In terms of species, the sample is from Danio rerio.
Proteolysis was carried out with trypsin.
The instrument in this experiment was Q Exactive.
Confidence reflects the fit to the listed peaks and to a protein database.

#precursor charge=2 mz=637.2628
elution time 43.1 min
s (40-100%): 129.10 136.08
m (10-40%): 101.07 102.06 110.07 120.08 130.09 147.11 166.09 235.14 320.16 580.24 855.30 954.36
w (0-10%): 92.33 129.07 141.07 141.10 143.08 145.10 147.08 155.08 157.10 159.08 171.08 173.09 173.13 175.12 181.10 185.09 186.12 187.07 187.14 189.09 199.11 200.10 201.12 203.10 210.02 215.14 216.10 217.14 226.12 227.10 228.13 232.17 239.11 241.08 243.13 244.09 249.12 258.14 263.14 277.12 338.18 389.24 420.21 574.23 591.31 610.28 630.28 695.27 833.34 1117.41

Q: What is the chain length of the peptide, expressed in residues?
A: Its length is 11 residues.

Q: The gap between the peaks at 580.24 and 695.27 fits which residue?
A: The residue matching the gap of 115.03 is aspartate (D), residue mass 115.03.

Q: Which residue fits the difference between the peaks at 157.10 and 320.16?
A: The residue matching the gap of 163.06 is tyrosine (Y), residue mass 163.06.

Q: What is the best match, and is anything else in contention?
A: {"GVYVC[+57.0215]DC[+57.0215]GTDK": "confident"}

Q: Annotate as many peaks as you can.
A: y1 (147.11) | y4 (420.21) | y5 (580.24) | y6 (695.27) | y7 (855.30) | y8 (954.36) | y9 (1117.41) | b2 (157.10) | b3 (320.16) | y1-NH3 (130.09) | a2 (129.10) | int(GT-H2O) (141.07) | int(GT) (159.08) | int(VY-CO) (235.14) | int(VY) (263.14) | Y immonium (136.08)

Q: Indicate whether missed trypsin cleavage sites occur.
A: No site was missed.

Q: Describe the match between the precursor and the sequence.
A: From the calculated m/z, 637.2630, an error of -0.3 ppm follows.